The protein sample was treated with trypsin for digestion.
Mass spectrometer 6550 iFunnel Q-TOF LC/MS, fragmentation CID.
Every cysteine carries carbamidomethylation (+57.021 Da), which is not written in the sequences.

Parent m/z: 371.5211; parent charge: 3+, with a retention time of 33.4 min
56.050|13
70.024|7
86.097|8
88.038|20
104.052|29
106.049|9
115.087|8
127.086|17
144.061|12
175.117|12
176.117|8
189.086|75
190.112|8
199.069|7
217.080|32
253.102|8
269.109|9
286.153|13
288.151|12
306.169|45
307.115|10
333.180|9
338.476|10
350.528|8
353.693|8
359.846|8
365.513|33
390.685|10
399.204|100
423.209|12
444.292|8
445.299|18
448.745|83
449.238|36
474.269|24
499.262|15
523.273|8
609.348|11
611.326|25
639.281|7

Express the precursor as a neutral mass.
That works out to 1111.541 Da: (m/z − 1.00728) × 3.

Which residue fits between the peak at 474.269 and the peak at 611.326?
Difference 137.057, in line with histidine (H) (residue mass 137.059).

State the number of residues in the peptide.
Length: 9 residues.

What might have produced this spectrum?
DTVWHVAER
Confidence: 0.99
Also possible: none

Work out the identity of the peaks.
mz,ion
88.04,a1
175.12,y1
189.09,a2
199.07,b2-H2O
217.08,b2
286.15,y2-H2O
288.15,a3
306.17,y5(2+)
333.18,y8(3+)
365.51,precursor-H2O(3+)
399.20,y6(2+)
448.75,y7(2+)
474.27,y4
499.26,y8(2+)
611.33,y5
639.28,b5